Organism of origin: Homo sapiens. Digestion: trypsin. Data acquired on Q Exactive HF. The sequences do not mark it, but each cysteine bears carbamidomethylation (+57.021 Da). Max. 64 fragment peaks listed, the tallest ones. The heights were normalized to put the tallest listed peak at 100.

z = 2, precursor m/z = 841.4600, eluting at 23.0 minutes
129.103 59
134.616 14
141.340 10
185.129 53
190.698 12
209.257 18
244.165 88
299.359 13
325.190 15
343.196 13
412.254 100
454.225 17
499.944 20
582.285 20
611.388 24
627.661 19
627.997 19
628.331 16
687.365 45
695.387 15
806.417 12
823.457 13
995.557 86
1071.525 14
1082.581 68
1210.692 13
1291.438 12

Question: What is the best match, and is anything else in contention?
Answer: ALASEKSPTADAKPAPK
Est. probability: 0.99

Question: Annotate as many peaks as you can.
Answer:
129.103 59 y1-H2O
134.616 14 none
141.340 10 none
185.129 53 b2
190.698 12 none
209.257 18 none
244.165 88 y2
299.359 13 none
325.190 15 b4-H2O
343.196 13 b4
412.254 100 y4
454.225 17 b5-H2O
499.944 20 none
582.285 20 none
611.388 24 y6
627.661 19 none
627.997 19 none
628.331 16 none
687.365 45 b7
695.387 15 none
806.417 12 none
823.457 13 none
995.557 86 y10
1071.525 14 b11
1082.581 68 y11
1210.692 13 y12
1291.438 12 none